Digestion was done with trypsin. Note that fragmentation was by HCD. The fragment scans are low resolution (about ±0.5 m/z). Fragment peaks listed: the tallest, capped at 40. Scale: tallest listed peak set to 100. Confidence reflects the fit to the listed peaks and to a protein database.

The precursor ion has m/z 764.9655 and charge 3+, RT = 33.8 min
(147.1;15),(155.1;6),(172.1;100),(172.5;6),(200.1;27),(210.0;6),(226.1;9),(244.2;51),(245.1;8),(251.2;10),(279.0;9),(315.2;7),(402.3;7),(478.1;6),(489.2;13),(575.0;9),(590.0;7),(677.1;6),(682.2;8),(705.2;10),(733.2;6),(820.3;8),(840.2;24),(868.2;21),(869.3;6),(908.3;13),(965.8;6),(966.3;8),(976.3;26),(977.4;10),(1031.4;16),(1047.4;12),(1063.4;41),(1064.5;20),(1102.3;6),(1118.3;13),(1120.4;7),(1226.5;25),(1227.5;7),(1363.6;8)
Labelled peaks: 147.1 is y1, 244.2 is y2, 315.2 is y3, 402.3 is y4, 489.2 is y5, 976.3 is y9, 1063.4 is y10, 1226.5 is y11, 1363.6 is y12, 682.2 is y12++, 908.3 is y15++, 966.3 is y16++, 1047.4 is y17++, 200.1 is b2, 478.1 is b4, 226.1 is y2-H2O, 172.1 is a2, 977.4 is y9 M+1, 1064.5 is y10 M+1, 1227.5 is y11 M+1
Best hit: (cam)-AAYDYC(cam)EHYSPDC(cam)DSSAPK
Probability: 70%
Other contenders: none close
Observed mass: 2291.875 Da